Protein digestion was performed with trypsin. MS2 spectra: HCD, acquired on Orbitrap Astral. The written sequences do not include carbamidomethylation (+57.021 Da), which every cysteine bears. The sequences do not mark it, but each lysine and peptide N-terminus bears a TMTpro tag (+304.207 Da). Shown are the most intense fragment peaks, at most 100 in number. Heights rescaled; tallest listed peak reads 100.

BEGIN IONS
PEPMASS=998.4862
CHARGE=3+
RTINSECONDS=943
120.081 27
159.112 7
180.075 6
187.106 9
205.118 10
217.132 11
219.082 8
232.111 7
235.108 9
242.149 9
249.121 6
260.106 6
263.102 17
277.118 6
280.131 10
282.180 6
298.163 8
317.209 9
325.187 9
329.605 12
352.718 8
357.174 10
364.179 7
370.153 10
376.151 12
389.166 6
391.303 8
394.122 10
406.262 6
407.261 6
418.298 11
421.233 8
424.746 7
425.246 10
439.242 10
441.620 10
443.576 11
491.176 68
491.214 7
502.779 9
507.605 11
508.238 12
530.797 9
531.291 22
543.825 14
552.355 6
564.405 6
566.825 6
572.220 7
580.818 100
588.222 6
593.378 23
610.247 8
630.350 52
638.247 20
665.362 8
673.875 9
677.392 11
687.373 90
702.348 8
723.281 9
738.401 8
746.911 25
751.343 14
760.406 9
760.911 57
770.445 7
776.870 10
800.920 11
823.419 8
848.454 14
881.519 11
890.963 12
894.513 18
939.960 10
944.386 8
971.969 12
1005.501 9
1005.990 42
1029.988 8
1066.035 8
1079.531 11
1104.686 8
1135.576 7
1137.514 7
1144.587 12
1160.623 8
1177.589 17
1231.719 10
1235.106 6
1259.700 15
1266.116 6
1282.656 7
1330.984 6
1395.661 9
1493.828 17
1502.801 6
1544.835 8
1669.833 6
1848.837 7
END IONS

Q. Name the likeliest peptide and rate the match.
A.
  RDTAQQGVVNFPYDDFIQCVMSV: 0.99

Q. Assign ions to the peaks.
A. y2 at 205.118, b3 at 677.392, b6²⁺ at 502.779, b7²⁺ at 531.291, b8 at 1160.623, b8²⁺ at 580.818, b9 at 1259.700, b9²⁺ at 630.350, b10²⁺ at 687.373, b11²⁺ at 760.911, b13²⁺ at 890.963, b15²⁺ at 1005.990, b16²⁺ at 1079.531, y2-H2O at 187.106, b11-H2O at 1502.801, b12-NH3²⁺ at 800.920, b14-NH3²⁺ at 939.960, internal PYD at 376.151, internal YDD at 394.122, internal PYDD at 491.176, internal DDFI at 491.214, internal PYDDF at 638.247, immonium F at 120.081

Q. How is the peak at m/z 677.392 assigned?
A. The peak at m/z 677.392 is the ion b3, which here means the first 3 residues (RDT), charge 1+.